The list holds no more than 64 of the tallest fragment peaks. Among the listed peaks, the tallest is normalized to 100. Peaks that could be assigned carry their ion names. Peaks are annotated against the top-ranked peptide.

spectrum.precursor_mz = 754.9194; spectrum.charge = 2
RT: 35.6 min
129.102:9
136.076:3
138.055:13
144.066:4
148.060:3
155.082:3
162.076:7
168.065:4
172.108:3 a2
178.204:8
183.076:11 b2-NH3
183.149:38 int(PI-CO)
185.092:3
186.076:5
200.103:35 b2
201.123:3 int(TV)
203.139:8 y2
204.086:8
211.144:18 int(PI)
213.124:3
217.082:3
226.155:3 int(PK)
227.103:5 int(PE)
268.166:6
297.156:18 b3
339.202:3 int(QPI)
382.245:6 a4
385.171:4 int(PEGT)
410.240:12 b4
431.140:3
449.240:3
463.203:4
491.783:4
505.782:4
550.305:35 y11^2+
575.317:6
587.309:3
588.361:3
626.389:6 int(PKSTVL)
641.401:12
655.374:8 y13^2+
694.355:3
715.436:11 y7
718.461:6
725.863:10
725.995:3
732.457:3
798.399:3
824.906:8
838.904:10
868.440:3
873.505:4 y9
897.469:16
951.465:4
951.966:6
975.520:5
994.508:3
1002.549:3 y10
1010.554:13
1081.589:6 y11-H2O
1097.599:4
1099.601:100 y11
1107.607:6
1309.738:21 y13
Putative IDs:
#1 AQPIPEGTPKSTVLA | almost certain
Modified residues: none
Elemental formula: C67H113N17O22
Calculated monoisotopic mass: 1507.8246 Da
Error: -0.2 ppm
Matched intensity: 61%
Bonds covered: 7 of 14
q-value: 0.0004
Observed mass: 1507.824 Da
Order not fixed by the main ion series: A1-Q2, G7-T8, P9-V13, L14-A15

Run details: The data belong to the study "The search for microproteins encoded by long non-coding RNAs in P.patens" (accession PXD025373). Material from Physcomitrium patens was analysed. Peptidomic mass spectrometry of the moss Physcomitrella patens was used to validate translation of small open reading frames predicted in long non-coding RNAs. Sample details: material: gametophore; extract: endogenous peptides. Was there a digestion step? No, the peptides were measured without protease treatment. The spectra come from Q Exactive HF, and fragmentation was by HCD.